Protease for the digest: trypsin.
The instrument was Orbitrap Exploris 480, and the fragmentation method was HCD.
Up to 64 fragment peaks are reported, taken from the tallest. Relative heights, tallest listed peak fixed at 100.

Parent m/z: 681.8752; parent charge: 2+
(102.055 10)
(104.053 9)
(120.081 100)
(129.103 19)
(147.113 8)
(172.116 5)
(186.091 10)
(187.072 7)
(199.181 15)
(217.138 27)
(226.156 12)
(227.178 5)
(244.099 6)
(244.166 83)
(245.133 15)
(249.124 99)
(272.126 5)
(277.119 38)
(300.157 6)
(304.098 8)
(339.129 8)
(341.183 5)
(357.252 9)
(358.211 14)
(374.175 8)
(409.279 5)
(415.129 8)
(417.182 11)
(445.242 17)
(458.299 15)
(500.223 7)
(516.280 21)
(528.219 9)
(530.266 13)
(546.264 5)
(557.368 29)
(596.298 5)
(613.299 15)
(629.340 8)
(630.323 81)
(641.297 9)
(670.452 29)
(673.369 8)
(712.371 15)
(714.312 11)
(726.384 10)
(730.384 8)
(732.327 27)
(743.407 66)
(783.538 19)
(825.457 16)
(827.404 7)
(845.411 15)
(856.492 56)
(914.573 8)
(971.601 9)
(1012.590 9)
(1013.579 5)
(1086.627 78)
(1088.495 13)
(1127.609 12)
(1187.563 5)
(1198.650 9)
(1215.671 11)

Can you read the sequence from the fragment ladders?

The precursor at m/z 681.8752, charge 2+, has a neutral mass of 1361.736 Da.

y ions: C-terminus first, starting mass water plus a proton (19.018):
y1 147.113: +128.095 = K
y2 244.166: +97.053 = P
y3 357.252: +113.086 = L/I
y4 458.299: +101.047 = T
y5 557.368: +99.069 = V
y6 670.452: +113.084 = L/I
y7 783.538: +113.086 = L/I
y8 914.573: +131.035 = M
y9 971.601: +57.028 = G
y10 1086.627: +115.026 = a gap consistent with D
y11 1215.671: +129.044 = E
End of the y ladder to MH+: 147.07 = F

Result: FE{115.026}GMLLVTLPK, incomplete where a mass is shown. Mass does not tell L from I, so L stands for either.

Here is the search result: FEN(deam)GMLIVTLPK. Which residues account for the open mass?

115.026: N(deam), 115.027 by calculation
Total: 1361.726 Da calculated, 1361.736 Da from the precursor.

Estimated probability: 99%
Assignments: 102.06 immonium E, 104.05 immonium M, 120.08 immonium F, 129.10 y1-H2O, 147.11 y1, 199.18 int. LI-CO, 217.14 int. ML-CO, 226.16 y2-H2O, 227.18 int. LI, 244.17 y2, 245.13 int. ML, 249.12 a2, 277.12 b2, 304.10 int. N(deam)GM, 357.25 y3, 417.18 int. N(deam)GML, 458.30 y4, 557.37 y5, 670.45 y6, 783.54 y7, 914.57 y8, 971.60 y9, 1086.63 y10, 1198.65 y11-NH3, 1215.67 y11